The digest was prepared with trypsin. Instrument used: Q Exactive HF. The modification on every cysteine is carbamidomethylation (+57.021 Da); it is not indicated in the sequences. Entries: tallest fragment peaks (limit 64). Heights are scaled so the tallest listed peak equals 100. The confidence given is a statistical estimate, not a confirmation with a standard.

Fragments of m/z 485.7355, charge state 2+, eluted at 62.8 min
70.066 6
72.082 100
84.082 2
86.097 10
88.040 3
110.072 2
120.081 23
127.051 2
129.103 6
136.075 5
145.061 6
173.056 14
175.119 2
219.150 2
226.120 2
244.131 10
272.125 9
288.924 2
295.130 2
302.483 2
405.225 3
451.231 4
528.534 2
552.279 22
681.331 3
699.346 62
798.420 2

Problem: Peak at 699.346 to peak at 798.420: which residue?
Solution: Taking the difference yields 99.074, in agreement with valine (V), residue mass 99.068.

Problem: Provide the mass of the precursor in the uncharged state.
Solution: That works out to 969.456 Da: (m/z − 1.00728) × 2.

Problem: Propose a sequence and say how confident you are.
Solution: DGVFTRFE (99%)

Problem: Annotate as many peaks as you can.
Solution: 295.130 (y2); 451.231 (y3); 552.279 (y4); 699.346 (y5); 798.420 (y6); 173.056 (b2); 272.125 (b3); 681.331 (y5-H2O); 88.040 (a1); 145.061 (a2); 244.131 (a3); 405.225 (int. FTR); 72.082 (imm V); 120.081 (imm F)

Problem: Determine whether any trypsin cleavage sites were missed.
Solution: 1 in total, after R6.

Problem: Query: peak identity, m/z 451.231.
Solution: m/z 451.231 is labelled y3, which refers to the last 3 residues (RFE), charge 1+.